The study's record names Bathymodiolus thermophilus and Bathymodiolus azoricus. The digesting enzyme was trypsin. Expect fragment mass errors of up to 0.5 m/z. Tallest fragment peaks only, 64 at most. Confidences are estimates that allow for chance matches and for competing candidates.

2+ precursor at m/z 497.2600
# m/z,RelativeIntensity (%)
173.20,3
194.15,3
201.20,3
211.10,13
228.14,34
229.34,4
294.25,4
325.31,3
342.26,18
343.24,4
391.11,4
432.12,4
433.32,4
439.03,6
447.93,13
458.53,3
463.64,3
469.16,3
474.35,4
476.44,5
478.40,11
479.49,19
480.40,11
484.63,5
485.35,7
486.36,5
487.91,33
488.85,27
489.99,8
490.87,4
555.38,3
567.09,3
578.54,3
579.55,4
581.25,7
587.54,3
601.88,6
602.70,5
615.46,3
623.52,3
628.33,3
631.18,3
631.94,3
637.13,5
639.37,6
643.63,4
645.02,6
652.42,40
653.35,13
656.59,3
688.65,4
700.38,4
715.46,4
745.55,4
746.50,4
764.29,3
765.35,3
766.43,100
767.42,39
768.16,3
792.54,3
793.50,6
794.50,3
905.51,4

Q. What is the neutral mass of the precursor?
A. With 1.00728 as the proton mass, (m/z − 1.00728) × 2 = 992.505 Da.

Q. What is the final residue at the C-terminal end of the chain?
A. Lysine [K].

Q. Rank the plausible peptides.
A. VQNPFNFK - 0.98

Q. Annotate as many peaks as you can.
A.
- 211.10: b2-17
- 228.14: b2
- 294.25: y2
- 342.26: b3
- 447.93: y7(2+)
- 487.91: precursor-18(2+)
- 555.38: y4
- 652.42: y5
- 653.35: y5 13C
- 700.38: b6
- 766.43: y6
- 767.42: y6 13C

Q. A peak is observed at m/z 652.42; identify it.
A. m/z 652.42 is due to y5, that is, the last 5 residues (PFNFK), charge 1+.

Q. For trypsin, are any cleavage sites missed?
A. No missed sites.

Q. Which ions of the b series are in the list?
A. b2, b3 and b6.